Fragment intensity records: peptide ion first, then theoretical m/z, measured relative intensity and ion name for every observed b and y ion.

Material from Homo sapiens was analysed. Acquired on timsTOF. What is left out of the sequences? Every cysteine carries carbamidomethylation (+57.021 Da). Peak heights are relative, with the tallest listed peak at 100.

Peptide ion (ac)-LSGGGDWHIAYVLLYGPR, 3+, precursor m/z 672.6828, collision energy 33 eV
243.1339	87	b2
329.1932	53	y3
426.6854	49	b8++
483.2274	23	b9++
492.2565	93	y4
600.2776	48	b11++
605.3406	44	y5
649.8118	72	b12++
706.3539	60	b13++
715.3046	28	b7
718.4246	73	y6
744.4116	100	y12++
817.4930	54	y7
830.4357	74	y14++
852.3635	36	b8
858.9465	96	y15++
872.9383	37	b16++
887.4572	85	y16++
930.9732	51	y17++
965.4476	32	b9
980.5564	50	y8
1036.4846	40	b10
1051.5935	34	y9
1164.6776	26	y10
1199.5480	42	b11
1298.6165	64	b12
1301.7365	28	y11

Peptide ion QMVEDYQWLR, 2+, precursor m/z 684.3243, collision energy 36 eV
260.1064	30	b2
288.2030	51	y2
359.1747	30	b3
474.2823	50	y3
488.2173	47	b4
602.3409	62	y4
603.2443	24	b5
765.4042	68	y5
880.4312	19	y6
1009.4738	100	y7
1108.5422	25	y8
1239.5826	30	y9

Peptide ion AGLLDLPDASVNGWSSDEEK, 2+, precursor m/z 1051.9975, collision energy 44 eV
276.1554	47	y2
355.2340	56	b4
470.2609	51	b5
583.3450	61	b6
607.2570	27	y5
680.3978	42	b7
694.2890	64	y6
795.4247	68	b8
866.4618	45	b9
880.3683	84	y7
937.3898	26	y8
953.4938	53	b10
1051.4327	100	y9
1052.5623	85	b11
1520.6499	36	y14
1633.7340	37	y15